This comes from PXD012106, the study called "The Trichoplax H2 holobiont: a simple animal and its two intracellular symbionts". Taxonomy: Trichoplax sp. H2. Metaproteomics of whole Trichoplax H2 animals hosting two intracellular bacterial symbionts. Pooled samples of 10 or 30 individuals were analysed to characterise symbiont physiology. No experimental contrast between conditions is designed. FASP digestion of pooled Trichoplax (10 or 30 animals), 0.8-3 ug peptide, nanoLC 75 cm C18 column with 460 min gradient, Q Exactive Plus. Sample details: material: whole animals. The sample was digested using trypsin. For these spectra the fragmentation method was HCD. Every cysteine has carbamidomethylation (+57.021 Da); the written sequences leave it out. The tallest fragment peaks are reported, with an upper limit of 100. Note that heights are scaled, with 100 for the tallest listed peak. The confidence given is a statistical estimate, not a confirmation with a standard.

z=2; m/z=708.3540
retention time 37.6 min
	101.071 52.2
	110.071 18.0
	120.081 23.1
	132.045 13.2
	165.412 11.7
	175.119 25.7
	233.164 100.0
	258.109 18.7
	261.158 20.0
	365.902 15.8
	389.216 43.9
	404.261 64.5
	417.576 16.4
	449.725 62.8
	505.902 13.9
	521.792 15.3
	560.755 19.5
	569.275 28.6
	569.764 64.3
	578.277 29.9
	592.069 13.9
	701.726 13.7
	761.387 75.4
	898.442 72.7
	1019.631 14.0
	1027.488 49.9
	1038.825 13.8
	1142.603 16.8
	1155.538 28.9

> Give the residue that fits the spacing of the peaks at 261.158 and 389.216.
The difference is 128.058, which corresponds to glutamine (Q), residue mass 128.059.

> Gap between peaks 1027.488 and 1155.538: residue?
Spacing 128.050 -> glutamine (Q), residue mass 128.059.

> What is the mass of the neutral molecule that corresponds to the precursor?
1414.693 Da. Working: subtract the proton mass 1.00728 from the m/z, then multiply by 2.

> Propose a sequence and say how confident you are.
FIQEHGANDKTR
Match probability: 0.99

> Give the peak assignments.
y1 175.119, y3 404.261, y7 761.387, y8 898.442, y8(2+) 449.725, y9 1027.488, y10 1155.538, y10(2+) 578.277, b2 261.158, b3 389.216, y10-H2O(2+) 569.275, y10-NH3(2+) 569.764, a2 233.164, internal QE 258.109, immonium Q 101.071, immonium H 110.071, immonium F 120.081

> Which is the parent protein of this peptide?
AH domain-containing protein (TRIADDRAFT_2519, B3RR81, Trichoplax adhaerens), residues 88 to 99.

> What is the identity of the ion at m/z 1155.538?
m/z 1155.538 corresponds to y10, i.e. the last 10 residues (QEHGANDKTR), charge 1+.

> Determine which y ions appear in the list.
y1, y3, y7, y8, y9 and y10.